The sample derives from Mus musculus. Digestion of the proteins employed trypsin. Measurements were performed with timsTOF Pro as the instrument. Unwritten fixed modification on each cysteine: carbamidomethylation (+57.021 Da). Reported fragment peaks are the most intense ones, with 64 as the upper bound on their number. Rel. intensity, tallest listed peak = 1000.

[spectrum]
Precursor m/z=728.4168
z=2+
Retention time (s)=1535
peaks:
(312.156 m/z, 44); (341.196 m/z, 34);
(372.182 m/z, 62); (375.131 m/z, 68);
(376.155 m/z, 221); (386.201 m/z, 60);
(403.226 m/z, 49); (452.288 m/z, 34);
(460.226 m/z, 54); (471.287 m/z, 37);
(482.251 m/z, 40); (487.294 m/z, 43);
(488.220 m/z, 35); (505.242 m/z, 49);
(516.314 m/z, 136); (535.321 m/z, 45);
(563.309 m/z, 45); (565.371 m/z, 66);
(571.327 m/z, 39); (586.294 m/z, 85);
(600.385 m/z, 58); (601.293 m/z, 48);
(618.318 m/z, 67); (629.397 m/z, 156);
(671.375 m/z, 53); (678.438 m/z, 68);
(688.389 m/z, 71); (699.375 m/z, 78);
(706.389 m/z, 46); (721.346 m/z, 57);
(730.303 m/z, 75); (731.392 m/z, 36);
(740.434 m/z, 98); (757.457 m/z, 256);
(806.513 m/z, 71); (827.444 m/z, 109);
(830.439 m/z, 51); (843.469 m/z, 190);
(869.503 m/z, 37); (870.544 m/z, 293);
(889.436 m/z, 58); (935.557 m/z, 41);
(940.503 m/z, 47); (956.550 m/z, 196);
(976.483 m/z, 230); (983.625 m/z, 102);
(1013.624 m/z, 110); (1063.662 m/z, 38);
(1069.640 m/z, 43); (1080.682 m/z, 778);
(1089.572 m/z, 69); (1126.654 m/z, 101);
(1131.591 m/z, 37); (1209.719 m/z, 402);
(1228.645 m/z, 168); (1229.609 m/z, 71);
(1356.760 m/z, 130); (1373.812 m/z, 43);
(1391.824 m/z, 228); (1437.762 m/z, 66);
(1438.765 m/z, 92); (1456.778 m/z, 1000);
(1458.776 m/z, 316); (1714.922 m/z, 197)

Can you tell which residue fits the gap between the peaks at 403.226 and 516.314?
The spacing comes out at 113.088. That corresponds to leucine or isoleucine (L/I), residue mass 113.084.

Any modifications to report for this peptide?
Yes. Modification list: oxidation on M2.

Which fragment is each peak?
* 312.156 = b3-CH4SO
* 376.155 = b3
* 386.201 = y3-NH3
* 403.226 = y3
* 452.288 = internal PILQ
* 516.314 = y4
* 565.371 = internal PILQI
* 586.294 = b5
* 629.397 = y5
* 671.375 = a6
* 699.375 = b6
* 740.434 = y6-NH3
* 757.457 = y6
* 827.444 = b7
* 870.544 = y7
* 940.503 = b8
* 983.625 = y8
* 1063.662 = y9-NH3
* 1080.682 = y9
* 1209.719 = y10
* 1356.760 = y11

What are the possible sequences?
1) VM[Oxidation]EPILQILQQK - 99%